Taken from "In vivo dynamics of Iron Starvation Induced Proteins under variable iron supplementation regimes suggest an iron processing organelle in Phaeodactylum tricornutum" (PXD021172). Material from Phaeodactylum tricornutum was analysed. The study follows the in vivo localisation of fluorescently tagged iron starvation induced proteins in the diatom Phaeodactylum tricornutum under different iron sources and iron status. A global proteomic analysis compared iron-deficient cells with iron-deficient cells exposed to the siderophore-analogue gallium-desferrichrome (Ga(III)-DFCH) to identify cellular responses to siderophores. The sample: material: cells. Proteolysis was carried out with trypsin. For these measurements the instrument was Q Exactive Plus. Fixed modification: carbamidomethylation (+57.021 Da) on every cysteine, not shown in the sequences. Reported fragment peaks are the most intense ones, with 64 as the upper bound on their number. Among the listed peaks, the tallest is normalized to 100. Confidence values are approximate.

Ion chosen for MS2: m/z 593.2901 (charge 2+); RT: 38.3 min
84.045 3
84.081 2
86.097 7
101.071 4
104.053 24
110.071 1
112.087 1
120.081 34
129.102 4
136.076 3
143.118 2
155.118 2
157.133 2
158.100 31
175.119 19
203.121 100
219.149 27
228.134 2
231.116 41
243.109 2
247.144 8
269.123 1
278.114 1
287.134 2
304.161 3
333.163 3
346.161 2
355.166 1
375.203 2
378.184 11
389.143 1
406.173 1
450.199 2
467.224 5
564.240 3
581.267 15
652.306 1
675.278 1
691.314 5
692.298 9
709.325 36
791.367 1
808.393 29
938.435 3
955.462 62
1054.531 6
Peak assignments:
ion	m/z
immonium E-H2O	84.05
immonium Q	101.07
immonium M	104.05
immonium R-NH3	112.09
immonium F	120.08
immonium Y	136.08
y1	175.12
a2	203.12
int. VF-CO	219.15
int. VQ	228.13
b2	231.12
int. QN	243.11
int. VF	247.14
int. NY	278.11
y2-NH3	287.13
y2	304.16
y5-H2O 2+	346.16
y5 2+	355.17
int. FVQ	375.20
b3	378.18
int. QNY	406.17
y3-NH3	450.20
y3	467.22
y4-NH3	564.24
y4	581.27
y5-H2O	691.31
y5-NH3	692.30
y5	709.33
y6-NH3	791.37
y6	808.39
y7-NH3	938.44
y7	955.46
y8	1054.53
Best candidate: MVFVQNYER (confidence 0.99)
Modified residues: none
Molecular formula: C53H80N14O15S
Theoretical neutral mass: 1184.5648 Da
Precursor error: +0.7 ppm
Matched intensity: 89%
Bond coverage: 8 of 8
Measured neutral mass: 1184.566 Da
Order taken from the database: none